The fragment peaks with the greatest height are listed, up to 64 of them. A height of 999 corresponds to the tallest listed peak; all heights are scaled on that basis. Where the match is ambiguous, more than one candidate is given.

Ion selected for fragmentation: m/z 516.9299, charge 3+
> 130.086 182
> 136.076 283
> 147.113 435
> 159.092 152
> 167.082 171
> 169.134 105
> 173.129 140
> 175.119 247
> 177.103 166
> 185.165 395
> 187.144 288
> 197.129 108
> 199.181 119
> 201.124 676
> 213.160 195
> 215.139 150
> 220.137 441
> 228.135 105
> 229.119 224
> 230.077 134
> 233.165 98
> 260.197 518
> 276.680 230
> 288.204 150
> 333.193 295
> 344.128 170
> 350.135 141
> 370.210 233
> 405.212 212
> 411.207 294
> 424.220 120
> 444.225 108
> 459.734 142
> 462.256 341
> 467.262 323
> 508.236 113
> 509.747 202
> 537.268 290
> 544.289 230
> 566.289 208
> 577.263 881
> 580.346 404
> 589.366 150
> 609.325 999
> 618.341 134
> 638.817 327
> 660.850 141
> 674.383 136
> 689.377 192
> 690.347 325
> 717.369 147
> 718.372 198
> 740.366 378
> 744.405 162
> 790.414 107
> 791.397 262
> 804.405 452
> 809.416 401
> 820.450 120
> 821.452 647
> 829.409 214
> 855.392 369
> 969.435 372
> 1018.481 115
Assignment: SGKPPINDMFSDLK
Confidence in the match: 99%
Alternative assignments: none in contention
Chemical formula: C68H109N17O22S
Calculated mass: 1547.7654 Da
Precursor mass error: +1.6 ppm
Cleavages seen: 10 of 13
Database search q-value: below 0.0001
Peak annotations:
> 130.086 182 y1-NH3
> 136.076 283 ?
> 147.113 435 y1
> 159.092 152 ?
> 167.082 171 ?
> 169.134 105 ?
> 173.129 140 ?
> 175.119 247 ?
> 177.103 166 ?
> 185.165 395 ?
> 187.144 288 ?
> 197.129 108 ?
> 199.181 119 ?
> 201.124 676 ?
> 213.160 195 ?
> 215.139 150 ?
> 220.137 441 ?
> 228.135 105 ?
> 229.119 224 ?
> 230.077 134 ?
> 233.165 98 ?
> 260.197 518 y2
> 276.680 230 ?
> 288.204 150 ?
> 333.193 295 ?
> 344.128 170 ?
> 350.135 141 int. FSD
> 370.210 233 b4
> 405.212 212 b8^2
> 411.207 294 ?
> 424.220 120 ?
> 444.225 108 ?
> 459.734 142 ?
> 462.256 341 y4
> 467.262 323 b5
> 508.236 113 ?
> 509.747 202 ?
> 537.268 290 int. PPIND
> 544.289 230 ?
> 566.289 208 ?
> 577.263 881 ?
> 580.346 404 b6
> 589.366 150 ?
> 609.325 999 y5
> 618.341 134 ?
> 638.817 327 y11^2
> 660.850 141 ?
> 674.383 136 ?
> 689.377 192 ?
> 690.347 325 ?
> 717.369 147 ?
> 718.372 198 ?
> 740.366 378 y6
> 744.405 162 ?
> 790.414 107 ?
> 791.397 262 ?
> 804.405 452 ?
> 809.416 401 b8
> 820.450 120 ?
> 821.452 647 ?
> 829.409 214 ?
> 855.392 369 y7
> 969.435 372 y8
> 1018.481 115 ?

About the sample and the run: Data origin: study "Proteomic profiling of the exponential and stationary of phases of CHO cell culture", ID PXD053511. The biological material was derived from Cricetulus griseus. Experimental condition: strain: CHO-K1GS (non-antibody producing); material: cell pellet; medium: CD FortiCHO with 4 mM L-glutamine; treatment: cycloheximide before harvest; dose: 100 µg/ml for 5 min; time: 96 h (exponential phase). Enzyme: trypsin. Which instrument and fragmentation? Orbitrap Eclipse and HCD.